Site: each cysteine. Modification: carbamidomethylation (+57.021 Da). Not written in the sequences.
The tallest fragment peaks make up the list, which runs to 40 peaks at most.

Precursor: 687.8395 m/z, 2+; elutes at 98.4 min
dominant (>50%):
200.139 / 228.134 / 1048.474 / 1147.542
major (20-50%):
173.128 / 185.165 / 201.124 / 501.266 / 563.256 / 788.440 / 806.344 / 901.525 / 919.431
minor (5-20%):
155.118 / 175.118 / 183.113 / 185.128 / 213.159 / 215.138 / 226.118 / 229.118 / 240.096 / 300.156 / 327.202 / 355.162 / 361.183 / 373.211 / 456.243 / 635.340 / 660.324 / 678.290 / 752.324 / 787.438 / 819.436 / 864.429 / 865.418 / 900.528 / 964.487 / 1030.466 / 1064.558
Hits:
1) NIVELQDMAGER, firm, 99%
Calculated mass: 1373.6609 Da
Mass error: +2.6 ppm
Explained intensity: 67%
Cleavages seen: 8 of 11
Species: Aquifex aeolicus
Measured neutral mass: 1373.664 Da
Specificity: one end was not made by the enzyme
Order not fixed by the main ion series: N1-I2, M8-A9, G10-E11
Matched peaks:
* 175.118 = y1
* 185.165 = int. IV-CO
* 200.139 = a2
* 201.124 = int. VE-CO
* 213.159 = int. IV
* 228.134 = b2
* 229.118 = int. VE
* 327.202 = b3
* 361.183 = y3
* 456.243 = b4
* 563.256 = y5
* 678.290 = y6
* 806.344 = y7
* 919.431 = y8
* 1030.466 = y9-H2O
* 1048.474 = y9
* 1147.542 = y10

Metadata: Sample origin: Aquifex aeolicus. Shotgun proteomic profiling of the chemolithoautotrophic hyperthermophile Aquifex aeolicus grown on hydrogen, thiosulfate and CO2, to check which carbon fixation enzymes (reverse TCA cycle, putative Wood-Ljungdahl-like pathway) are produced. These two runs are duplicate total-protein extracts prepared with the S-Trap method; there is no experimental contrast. Sample details: strain: VF5; material: cells; medium: SME mineral medium with thiosulfate under H2/CO2; time: late exponential phase; extract: total protein extract (5% SDS), S-Trap digestion. Proteins were digested with trypsin. Measured on Q Exactive (HCD).